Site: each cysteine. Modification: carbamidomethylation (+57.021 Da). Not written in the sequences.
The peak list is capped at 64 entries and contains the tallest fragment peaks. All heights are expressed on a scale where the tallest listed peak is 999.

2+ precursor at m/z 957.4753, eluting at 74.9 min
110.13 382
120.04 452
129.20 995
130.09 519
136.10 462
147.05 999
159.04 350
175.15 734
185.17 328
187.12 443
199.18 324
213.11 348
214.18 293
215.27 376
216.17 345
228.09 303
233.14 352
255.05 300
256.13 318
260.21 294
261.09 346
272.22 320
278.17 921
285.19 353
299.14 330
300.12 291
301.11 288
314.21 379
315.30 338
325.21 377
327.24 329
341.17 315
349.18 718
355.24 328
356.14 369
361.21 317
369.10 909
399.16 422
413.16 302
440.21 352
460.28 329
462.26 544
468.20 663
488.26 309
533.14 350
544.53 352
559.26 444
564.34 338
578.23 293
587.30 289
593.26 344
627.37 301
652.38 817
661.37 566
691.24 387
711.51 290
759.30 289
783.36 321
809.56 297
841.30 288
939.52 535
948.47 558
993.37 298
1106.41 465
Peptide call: YREEITNSLNTMLAMK
Estimated probability: 0.99
Modifications: none | Bonds covered: 8 of 15 | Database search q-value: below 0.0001 | Protein match: Uncharacterized protein (SPN3US_0194, G5DET7) | Residues the ladder does not order: Y1-E4, T6-S8, L9-T11
Assignments: 147.05 y(1), 260.21 y(2)-H2O, 278.17 y(2), 349.18 y(3), 462.26 y(4), 578.23 b(4), 593.26 y(5), 691.24 b(5), 948.47 p-H2O^2+, 993.37 b(8)

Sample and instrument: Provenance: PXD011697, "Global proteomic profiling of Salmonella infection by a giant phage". The sample derives from Salmonella phage SPN3US. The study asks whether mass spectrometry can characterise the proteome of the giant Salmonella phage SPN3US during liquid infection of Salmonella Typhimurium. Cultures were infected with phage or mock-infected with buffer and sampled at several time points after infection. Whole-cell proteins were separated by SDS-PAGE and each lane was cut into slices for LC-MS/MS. The sample: material: cells; medium: M9CA medium with glucose. Digested with trypsin. The instrument used was Orbitrap Fusion Lumos. Fragments were measured at unit resolution, so match them within 0.5 m/z.